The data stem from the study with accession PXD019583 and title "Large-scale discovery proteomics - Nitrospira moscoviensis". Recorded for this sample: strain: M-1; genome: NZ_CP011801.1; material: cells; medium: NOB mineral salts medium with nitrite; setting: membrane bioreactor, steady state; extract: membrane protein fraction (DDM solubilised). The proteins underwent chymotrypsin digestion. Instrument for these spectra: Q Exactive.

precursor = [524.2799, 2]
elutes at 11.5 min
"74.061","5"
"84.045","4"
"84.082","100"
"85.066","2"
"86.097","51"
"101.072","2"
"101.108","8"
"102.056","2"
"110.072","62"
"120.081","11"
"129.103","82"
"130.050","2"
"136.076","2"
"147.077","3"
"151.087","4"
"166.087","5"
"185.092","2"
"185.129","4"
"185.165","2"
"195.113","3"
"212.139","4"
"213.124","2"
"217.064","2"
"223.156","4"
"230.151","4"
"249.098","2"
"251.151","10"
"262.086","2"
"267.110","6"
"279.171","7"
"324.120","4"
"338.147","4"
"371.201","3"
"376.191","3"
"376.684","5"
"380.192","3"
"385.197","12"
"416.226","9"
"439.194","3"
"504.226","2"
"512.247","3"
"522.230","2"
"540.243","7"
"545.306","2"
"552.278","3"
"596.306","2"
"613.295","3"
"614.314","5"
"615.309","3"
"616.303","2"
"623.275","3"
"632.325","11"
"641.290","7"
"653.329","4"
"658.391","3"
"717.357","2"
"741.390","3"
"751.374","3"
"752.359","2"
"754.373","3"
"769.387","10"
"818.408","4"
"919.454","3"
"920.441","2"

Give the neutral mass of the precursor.
Neutral mass: 1046.545 Da; formula: (m/z − 1.00728) × 2.

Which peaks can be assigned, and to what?
mz,ion
166.087,y1
279.171,y2
416.226,y3
717.357,y6
818.408,y7
919.454,y8
230.151,b2
632.325,b6
769.387,b7
385.197,b7++
212.139,b2-H2O
213.124,b2-NH3
614.314,b6-H2O
751.374,b7-H2O
752.359,b7-NH3
376.191,b7-H2O++
376.684,b7-NH3++
101.108,a1
741.390,a7
223.156,int(HL-CO)
249.098,int(EH-H2O)
251.151,int(HL)
267.110,int(EH)
338.147,int(AEH)
380.192,int(EHL)
439.194,int(TAEH)
74.061,imm. T
84.045,imm. E-H2O
84.082,imm. K-NH3
86.097,imm. L/I
102.056,imm. E
110.072,imm. H
120.081,imm. F

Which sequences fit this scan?
1. KTTTAEHLF, 0.99